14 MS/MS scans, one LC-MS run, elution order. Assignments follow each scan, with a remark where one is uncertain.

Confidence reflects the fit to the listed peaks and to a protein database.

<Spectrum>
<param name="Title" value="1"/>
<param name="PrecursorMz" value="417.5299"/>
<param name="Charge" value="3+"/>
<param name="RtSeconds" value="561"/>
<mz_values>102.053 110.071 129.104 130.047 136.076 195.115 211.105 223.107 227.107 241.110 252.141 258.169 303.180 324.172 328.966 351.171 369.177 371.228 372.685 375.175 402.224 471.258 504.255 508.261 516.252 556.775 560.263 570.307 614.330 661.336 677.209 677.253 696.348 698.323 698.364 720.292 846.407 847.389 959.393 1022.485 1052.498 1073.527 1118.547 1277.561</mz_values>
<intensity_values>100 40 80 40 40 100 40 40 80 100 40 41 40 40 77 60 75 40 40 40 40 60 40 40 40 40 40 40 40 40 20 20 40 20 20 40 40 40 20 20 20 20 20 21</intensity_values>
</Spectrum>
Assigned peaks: no assignments
Candidate: not identified

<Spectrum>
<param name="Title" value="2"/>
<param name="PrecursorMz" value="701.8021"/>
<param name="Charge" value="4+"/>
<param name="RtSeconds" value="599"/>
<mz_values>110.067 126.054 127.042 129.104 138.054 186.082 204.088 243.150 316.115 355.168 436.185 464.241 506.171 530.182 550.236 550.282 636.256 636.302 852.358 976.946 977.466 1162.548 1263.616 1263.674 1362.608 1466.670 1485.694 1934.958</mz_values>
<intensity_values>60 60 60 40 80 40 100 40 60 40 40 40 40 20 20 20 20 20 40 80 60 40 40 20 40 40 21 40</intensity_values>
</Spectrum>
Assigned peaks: no assignments
Candidate: no confident match

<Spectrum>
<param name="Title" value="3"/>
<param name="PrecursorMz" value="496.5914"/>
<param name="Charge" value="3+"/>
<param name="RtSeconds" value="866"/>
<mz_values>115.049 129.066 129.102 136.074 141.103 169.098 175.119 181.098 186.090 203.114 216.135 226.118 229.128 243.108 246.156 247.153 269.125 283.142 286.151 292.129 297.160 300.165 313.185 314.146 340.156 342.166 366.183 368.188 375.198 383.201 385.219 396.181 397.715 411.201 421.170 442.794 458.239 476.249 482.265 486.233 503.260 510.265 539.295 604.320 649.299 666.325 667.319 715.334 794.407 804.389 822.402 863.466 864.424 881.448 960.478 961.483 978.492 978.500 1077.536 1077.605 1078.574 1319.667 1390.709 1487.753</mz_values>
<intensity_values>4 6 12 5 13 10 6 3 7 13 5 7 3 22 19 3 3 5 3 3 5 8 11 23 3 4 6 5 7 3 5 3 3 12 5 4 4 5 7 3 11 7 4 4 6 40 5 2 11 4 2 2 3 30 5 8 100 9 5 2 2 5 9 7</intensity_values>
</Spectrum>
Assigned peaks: 175.119 = y_1 +R | 246.156 = y_2 +A | 375.198 = y_3 +E | 503.260 = y_4 +Q | 666.325 = y_5 +Y | 794.407 = y_6 +K | 397.715 = y_6^2 | 881.448 = y_7 +S | 978.500 = y_8 +P | 539.295 = y_9^2 +V | 1319.667 = y_12 +GGQ | 1390.709 = y_13 +A | 169.098 = b_2 +PA | 226.118 = b_3 +G | 283.142 = b_4 +G | 411.201 = b_5 +Q | 510.265 = b_6 +V | 229.128 = y_2-17 | 486.233 = y_4-17 | 649.299 = y_5-17 | 864.424 = y_7-17 | 960.478 = y_8-18 | 961.483 = y_8-17 | 141.103 = a_2 | 1487.753 = precursor | 129.066 = int(AG) | 216.135 = int(SK) | 243.108 = int(GGQ) | 292.129 = int(YQ) | 313.185 = int(PSK) | 314.146 = int(AGGQ) | 421.170 = int(YQE) | 476.249 = int(PSKY) | 136.074 = Imm-Y
Candidate: PAGGQVPSKYQEAR
Reliability: 0.90
Molecular formula: C64H102N20O21
Residues whose order the peaks leave open: none

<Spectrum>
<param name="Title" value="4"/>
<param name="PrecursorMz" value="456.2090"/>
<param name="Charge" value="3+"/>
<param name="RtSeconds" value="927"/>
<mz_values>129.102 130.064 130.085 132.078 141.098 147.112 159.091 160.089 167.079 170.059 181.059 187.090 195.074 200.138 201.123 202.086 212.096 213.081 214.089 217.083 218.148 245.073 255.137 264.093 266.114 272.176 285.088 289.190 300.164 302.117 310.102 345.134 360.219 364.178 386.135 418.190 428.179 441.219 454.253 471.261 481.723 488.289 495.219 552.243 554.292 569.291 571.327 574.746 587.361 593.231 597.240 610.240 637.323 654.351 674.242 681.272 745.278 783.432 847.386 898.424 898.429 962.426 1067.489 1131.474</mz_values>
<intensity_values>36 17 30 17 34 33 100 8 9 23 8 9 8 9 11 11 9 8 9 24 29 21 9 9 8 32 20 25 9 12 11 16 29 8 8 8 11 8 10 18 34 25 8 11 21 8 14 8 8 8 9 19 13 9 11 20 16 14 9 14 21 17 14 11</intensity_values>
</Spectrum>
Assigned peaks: no assignments
Candidate: none found

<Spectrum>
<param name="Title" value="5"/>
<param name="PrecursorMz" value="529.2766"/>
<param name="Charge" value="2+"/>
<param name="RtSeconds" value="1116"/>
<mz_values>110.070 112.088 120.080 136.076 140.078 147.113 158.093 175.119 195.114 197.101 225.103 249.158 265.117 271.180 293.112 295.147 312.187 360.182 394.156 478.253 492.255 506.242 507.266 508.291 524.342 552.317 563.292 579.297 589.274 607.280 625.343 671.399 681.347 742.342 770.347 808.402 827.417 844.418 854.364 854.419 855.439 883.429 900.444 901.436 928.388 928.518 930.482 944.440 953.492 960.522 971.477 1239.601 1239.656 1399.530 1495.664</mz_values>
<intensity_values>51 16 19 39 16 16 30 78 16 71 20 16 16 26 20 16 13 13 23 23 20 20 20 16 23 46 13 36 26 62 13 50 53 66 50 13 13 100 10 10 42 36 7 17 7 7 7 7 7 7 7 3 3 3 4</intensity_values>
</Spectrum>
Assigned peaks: 175.119 = y_1 +R | 552.317 = y_4 +TYL | 681.347 = y_5 +E | 844.418 = y_6 +Y | 506.242 = b_4 | 607.280 = b_5 +T | 770.347 = b_6 +Y | 883.429 = b_7 +L | 158.093 = y_1-17 | 271.180 = y_2-17 | 492.255 = y_7-17^2 | 197.101 = b_2-17 | 589.274 = b_5-18 | 855.439 = a_7 | 265.117 = int(TY) | 293.112 = int(YE) | 112.088 = Imm-R-17 | 136.076 = Imm-Y
Candidate: GRYETYLR
Reliability: 0.98
Molecular formula: C47H72N14O14
Residues whose order the peaks leave open: G1-R2

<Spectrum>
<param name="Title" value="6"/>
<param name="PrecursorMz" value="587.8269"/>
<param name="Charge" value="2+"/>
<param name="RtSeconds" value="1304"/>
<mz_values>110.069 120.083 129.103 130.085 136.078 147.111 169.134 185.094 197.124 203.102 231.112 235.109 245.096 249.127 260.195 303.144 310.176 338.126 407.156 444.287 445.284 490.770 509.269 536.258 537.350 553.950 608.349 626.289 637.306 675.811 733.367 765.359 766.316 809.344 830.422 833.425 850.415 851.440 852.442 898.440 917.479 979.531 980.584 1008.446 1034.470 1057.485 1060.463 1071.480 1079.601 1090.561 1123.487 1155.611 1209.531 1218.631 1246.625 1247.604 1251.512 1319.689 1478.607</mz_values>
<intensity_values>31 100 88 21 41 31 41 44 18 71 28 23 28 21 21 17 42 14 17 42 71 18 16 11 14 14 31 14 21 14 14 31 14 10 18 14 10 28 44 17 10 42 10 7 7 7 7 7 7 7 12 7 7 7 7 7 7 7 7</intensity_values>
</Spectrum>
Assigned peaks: no assignments
Candidate: not identified

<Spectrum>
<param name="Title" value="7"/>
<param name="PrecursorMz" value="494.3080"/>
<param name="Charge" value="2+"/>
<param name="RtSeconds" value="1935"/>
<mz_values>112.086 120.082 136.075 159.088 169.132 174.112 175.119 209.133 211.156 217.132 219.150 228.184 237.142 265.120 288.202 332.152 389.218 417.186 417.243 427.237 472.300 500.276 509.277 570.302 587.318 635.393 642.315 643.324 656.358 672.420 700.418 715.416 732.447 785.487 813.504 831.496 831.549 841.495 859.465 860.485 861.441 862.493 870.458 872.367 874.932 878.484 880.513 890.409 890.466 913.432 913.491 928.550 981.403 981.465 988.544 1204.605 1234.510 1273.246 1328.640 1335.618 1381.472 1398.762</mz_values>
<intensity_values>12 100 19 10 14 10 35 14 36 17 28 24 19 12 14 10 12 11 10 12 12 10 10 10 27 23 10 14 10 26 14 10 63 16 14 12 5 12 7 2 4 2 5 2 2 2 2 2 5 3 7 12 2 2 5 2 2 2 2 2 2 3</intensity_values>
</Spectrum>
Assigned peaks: 175.119 = y_1 +R | 288.202 = y_2 +L | 635.393 = y_5 +FSL | 732.447 = y_6 +P | 831.496 = y_7 +V | 700.418 = b_6 | 813.504 = b_7 +L | 715.416 = y_6-17 | 570.302 = b_5-17 | 228.184 = a_2 | 672.420 = a_6 | 120.082 = Imm-F
Candidate: RVPFSLLR
Reliability: 0.75

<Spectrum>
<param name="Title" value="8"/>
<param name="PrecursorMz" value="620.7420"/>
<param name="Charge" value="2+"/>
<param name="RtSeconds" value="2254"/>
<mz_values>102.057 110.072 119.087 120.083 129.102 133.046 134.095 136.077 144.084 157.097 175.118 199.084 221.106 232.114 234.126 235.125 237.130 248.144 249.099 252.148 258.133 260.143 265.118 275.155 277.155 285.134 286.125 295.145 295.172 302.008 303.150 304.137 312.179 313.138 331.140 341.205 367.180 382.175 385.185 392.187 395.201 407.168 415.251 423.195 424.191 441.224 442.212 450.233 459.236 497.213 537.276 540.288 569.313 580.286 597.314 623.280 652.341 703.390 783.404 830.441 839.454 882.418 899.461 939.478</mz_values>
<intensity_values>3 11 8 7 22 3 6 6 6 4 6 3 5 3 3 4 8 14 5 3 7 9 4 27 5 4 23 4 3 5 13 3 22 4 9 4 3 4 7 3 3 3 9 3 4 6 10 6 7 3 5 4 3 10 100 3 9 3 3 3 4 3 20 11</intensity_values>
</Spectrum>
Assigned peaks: no assignments
Candidate: unidentified

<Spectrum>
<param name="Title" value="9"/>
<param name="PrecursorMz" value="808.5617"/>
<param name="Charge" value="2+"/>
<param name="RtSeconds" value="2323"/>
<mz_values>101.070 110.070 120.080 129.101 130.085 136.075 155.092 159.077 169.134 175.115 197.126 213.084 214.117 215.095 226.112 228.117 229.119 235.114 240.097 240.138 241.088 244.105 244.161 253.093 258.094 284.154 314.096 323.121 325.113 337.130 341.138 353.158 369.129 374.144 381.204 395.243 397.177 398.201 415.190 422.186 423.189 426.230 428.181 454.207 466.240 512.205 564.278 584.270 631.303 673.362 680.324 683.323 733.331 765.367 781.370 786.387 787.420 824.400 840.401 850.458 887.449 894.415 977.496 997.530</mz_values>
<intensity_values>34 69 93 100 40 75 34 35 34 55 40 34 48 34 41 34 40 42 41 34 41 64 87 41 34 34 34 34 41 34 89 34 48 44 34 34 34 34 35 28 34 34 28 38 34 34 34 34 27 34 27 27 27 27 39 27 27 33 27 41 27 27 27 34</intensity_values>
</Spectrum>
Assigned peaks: no assignments
Candidate: unknown

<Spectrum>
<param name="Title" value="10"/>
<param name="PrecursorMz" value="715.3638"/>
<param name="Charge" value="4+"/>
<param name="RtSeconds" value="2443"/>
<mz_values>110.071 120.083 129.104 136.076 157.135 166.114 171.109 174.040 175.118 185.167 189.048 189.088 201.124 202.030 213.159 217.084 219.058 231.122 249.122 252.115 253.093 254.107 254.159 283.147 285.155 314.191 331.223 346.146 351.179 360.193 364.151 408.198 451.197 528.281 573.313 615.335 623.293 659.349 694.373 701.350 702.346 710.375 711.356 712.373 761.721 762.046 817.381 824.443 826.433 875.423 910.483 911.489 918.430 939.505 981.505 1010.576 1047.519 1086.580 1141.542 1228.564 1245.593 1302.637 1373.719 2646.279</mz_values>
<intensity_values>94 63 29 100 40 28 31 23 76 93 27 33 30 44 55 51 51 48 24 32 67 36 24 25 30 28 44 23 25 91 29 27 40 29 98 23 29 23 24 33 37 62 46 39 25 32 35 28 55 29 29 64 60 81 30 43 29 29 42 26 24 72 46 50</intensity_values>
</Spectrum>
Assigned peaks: 175.118 = y_1 +R | 331.223 = y_2 +R | 166.114 = y_2^2 | 360.193 = y_6^2 | 1245.593 = y_10 | 623.293 = y_10^2 | 701.350 = y_12^2 +GV | 710.375 = y_19^3 | 761.721 = y_21^3 +PG | 2646.279 = y_24 +SEF | 213.159 = b_2 +VL | 314.191 = y_2-17 | 528.281 = y_4-17 | 702.346 = y_6-17 | 817.381 = y_7-17 | 918.430 = y_8-17 | 1228.564 = y_10-17 | 712.373 = b_7-18 | 185.167 = a_2 | 364.151 = int(SEF) | 120.083 = Imm-F | 136.076 = Imm-Y
Candidate: VLSEFPGNRVTSVAGVYFTDSSVDRR
Reliability: 0.90
Molecular formula: C125H196N36O41
Residues whose order the peaks leave open: V1-L2, S3-F5, P6-G7, N8-A14, G15-V16, Y17-D20, S21-D24

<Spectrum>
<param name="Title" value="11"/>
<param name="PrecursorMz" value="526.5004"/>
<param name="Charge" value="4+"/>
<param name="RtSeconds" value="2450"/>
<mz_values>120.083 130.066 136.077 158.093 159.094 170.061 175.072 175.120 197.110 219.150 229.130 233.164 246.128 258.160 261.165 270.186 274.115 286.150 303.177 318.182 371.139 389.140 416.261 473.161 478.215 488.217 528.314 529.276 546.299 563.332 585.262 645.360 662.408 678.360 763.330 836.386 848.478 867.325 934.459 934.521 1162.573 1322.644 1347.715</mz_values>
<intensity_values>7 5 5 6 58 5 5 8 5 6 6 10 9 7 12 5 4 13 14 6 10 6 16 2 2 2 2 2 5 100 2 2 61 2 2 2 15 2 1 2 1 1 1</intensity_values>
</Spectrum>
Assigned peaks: no assignments
Candidate: no peptide assigned

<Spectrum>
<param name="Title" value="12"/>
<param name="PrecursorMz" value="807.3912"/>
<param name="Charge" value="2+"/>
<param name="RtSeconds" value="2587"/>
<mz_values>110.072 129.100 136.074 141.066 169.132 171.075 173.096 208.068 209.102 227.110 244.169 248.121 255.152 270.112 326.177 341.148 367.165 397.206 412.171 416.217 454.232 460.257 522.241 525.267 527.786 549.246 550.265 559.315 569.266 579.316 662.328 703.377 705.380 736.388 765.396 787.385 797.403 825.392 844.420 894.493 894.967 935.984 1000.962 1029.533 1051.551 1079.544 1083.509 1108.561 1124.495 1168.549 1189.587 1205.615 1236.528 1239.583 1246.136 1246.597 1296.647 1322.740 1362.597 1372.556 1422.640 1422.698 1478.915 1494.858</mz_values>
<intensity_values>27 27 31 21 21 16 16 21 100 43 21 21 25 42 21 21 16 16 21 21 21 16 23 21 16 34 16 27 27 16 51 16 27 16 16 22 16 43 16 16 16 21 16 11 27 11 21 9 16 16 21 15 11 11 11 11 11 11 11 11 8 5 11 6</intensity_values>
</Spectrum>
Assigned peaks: no assignments
Candidate: not identified

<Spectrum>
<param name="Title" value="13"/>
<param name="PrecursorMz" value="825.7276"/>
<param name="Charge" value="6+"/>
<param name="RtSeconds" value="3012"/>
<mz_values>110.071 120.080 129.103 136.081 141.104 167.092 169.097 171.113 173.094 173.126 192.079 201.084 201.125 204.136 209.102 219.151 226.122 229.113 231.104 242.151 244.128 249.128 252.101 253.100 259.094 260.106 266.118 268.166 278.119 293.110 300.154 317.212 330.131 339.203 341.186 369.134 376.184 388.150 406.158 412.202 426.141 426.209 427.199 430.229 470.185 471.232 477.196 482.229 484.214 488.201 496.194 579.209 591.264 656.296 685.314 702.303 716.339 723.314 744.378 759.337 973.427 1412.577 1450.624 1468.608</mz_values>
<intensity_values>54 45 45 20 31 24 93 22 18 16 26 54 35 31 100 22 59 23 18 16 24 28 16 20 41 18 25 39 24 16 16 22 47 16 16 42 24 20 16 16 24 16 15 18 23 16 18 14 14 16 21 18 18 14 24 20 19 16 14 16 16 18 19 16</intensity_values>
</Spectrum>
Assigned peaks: no assignments
Candidate: no confident match

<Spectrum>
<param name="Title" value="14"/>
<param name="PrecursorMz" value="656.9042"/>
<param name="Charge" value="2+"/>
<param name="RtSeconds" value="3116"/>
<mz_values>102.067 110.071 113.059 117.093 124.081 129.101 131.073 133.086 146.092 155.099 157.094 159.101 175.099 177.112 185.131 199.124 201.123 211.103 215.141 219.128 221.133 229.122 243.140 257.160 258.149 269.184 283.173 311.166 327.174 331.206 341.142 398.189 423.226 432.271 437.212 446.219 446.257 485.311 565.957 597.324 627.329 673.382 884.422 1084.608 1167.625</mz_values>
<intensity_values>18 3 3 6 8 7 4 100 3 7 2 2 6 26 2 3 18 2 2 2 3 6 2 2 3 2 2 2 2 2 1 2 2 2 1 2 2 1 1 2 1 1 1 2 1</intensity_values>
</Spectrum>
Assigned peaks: no assignments
Candidate: no confident match

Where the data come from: The sample under study is from Oryctolagus cuniculus. The study asks whether 18 generations of selection for daily weight gain in a paternal rabbit line changed semen traits, the seminal plasma and sperm proteome, and fertility, by comparing two groups re-derived from vitrified embryos. These runs form a spectral library: a pool of seminal plasma from both groups, split into gel slices and run in data-dependent mode to support later SWATH quantification. Sample details: strain: paternal line R; material: seminal plasma; extract: 1D SDS-PAGE gel slices, in-gel trypsin digest. The digestion used trypsin. Source instrument: TripleTOF 5600.